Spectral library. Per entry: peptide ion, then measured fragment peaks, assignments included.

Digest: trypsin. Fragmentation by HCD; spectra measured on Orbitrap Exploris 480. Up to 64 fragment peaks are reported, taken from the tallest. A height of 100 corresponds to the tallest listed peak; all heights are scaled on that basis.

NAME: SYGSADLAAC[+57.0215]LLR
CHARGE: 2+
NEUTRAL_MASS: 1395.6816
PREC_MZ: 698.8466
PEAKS
- 101.0707 (2)
- 103.5015 (2)
- 110.0714 (2)
- 120.0802 (2)
- 127.4014 (4)
- 129.1021 (3)
- 136.0754 (12) Y immonium
- 145.0608 (4) internal-GS
- 156.0764 (3)
- 159.0759 (2) internal-SA
- 173.1279 (5)
- 175.1188 (11) y1
- 178.0861 (3)
- 185.1289 (2) internal-LA
- 198.0868 (5) internal-GSA-H2O
- 201.1231 (3) internal-DL-CO
- 215.1388 (3)
- 216.0980 (2) internal-GSA
- 223.1072 (100) a2
- 228.1347 (2)
- 229.1176 (2) internal-DL
- 251.1020 (30) b2
- 274.1032 (3) internal-SAD
- 288.2017 (5) y2
- 290.1129 (3) b3-H2O
- 308.1236 (15) b3
- 316.1493 (2)
- 331.1241 (7) internal-GSAD
- 350.1345 (2)
- 367.1612 (2) a4
- 377.1436 (5) b4-H2O
- 395.1538 (4) b4
- 401.2864 (3) y3
- 403.1620 (2)
- 420.1864 (3)
- 421.1734 (2)
- 426.1952 (4)
- 430.1683 (2)
- 444.2106 (2)
- 448.1815 (6) b5-H2O
- 466.1945 (2) b5
- 497.2340 (2)
- 515.2469 (2)
- 542.3219 (2)
- 545.1993 (2)
- 561.3160 (13) y4
- 563.2043 (4) b6-H2O
- 581.2198 (3) b6
- 632.3542 (35) y5
- 676.3017 (2)
- 689.8503 (2)
- 703.3908 (58) y6
- 736.8871 (2)
- 769.3911 (2)
- 816.4740 (33) y7
- 889.4856 (2)
- 931.2568 (2)
- 931.5012 (49) y8
- 1002.5372 (33) y9
- 1083.6593 (2)
- 1089.5695 (19) y10
- 1128.5867 (4) y11-H2O
- 1129.5739 (3) y11-NH3
- 1146.5918 (78) y11
Confidence: 0.99

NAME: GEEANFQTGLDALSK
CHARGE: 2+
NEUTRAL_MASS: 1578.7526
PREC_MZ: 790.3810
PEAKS
- 102.0548 (20) E immonium
- 120.0806 (67) F immonium
- 129.1020 (65) y1-H2O
- 136.0754 (55)
- 141.0653 (16)
- 143.1176 (18)
- 147.1126 (31) y1
- 159.0761 (38) a2
- 171.1125 (22)
- 175.1186 (36)
- 187.0709 (87) b2
- 199.1796 (18)
- 201.0868 (15) internal-EA
- 201.1226 (20) internal-LS
- 227.1745 (18)
- 234.1451 (45) y2
- 242.1852 (17)
- 249.1587 (34)
- 276.1335 (38) internal-FQ
- 277.1531 (15)
- 286.1392 (58) internal-GLD
- 316.1129 (48) b3
- 347.2271 (18) y3
- 375.2363 (19)
- 387.1469 (17) b4
- 418.2654 (25) y4
- 484.1660 (29) b5-NH3
- 533.2944 (22) y5
- 571.3581 (39)
- 610.3296 (32)
- 626.3341 (22)
- 631.2294 (16) b6-NH3
- 648.2587 (17) b6
- 661.3277 (19)
- 688.3071 (16)
- 703.3985 (57) y7
- 732.3655 (26)
- 739.4211 (18)
- 773.3698 (29)
- 781.3718 (18) precursor-H2O++
- 781.8752 (22) precursor-NH3++
- 788.4072 (40)
- 804.4448 (100) y8
- 818.3982 (16)
- 852.5094 (20)
- 875.4028 (25)
- 914.4925 (15) y9-H2O
- 915.4769 (50) y9-NH3
- 917.4481 (33)
- 932.5038 (67) y9
- 933.4739 (35)
- 934.4233 (15)
- 984.9486 (29)
- 985.4406 (53)
- 1000.4900 (21)
- 1046.5070 (31)
- 1064.4823 (41)
- 1071.5178 (24)
- 1079.5728 (74) y10
- 1135.5211 (61)
- 1193.6161 (59) y11
- 1238.5913 (40)
- 1264.6483 (30) y12
- 1352.7328 (18)
Confidence: 0.99